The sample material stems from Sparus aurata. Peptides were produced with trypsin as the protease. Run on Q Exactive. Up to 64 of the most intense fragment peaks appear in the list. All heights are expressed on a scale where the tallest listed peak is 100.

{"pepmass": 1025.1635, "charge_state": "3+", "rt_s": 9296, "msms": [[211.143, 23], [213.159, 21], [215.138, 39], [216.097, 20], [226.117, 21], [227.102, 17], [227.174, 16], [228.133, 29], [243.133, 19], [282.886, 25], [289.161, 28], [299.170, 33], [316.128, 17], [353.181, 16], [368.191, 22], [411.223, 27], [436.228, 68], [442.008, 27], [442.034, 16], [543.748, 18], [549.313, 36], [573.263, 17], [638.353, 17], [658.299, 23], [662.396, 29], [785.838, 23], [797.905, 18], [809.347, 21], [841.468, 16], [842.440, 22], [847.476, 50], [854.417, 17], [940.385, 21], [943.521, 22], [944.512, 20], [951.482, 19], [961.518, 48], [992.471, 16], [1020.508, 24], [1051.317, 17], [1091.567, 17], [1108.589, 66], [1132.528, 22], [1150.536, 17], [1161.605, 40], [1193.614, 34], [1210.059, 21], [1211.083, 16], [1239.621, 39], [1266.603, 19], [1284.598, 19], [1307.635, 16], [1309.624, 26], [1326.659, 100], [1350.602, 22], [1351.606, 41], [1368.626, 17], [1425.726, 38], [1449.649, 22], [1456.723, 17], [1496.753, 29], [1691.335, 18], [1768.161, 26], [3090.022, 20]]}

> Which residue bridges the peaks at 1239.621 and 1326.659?
The interval measures 87.038 and matches serine (S), residue mass 87.032.

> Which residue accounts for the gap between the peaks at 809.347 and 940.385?
For a gap of 131.038, the match is methionine (M), with residue mass 131.040.

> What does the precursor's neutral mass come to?
Neutral mass = 3 × (m/z − 1.00728) = 3072.469 Da.

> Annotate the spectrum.
289.161 = y2; 436.228 = y3; 549.313 = y4; 662.396 = y5; 847.476 = y7; 961.518 = y8; 1108.589 = y9; 1239.621 = y10; 1326.659 = y11; 1425.726 = y12; 1496.753 = y13; 809.347 = b8; 940.385 = b9; 1350.602 = b13; 1091.567 = y9-17; 1309.624 = y11-17; 211.143 = int. PL; 215.138 = int. LE-28; 227.174 = int. LL; 228.133 = int. VQ; 243.133 = int. LE; 299.170 = int. AVQ; 411.223 = int. PLEA; 638.353 = int. PLEAVQ

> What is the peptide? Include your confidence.
GMGTVTFDMPLEAVQAVSMFNGQLLFNR
P(correct): 0.90
Alternative assignments: none

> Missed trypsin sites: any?
No missed sites.

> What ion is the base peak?
m/z 1326.659 is due to y11, that is, the last 11 residues (SMFNGQLLFNR), charge 1+.

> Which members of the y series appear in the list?
y2, y3, y4, y5, y7, y8, y9, y10, y11, y12 and y13.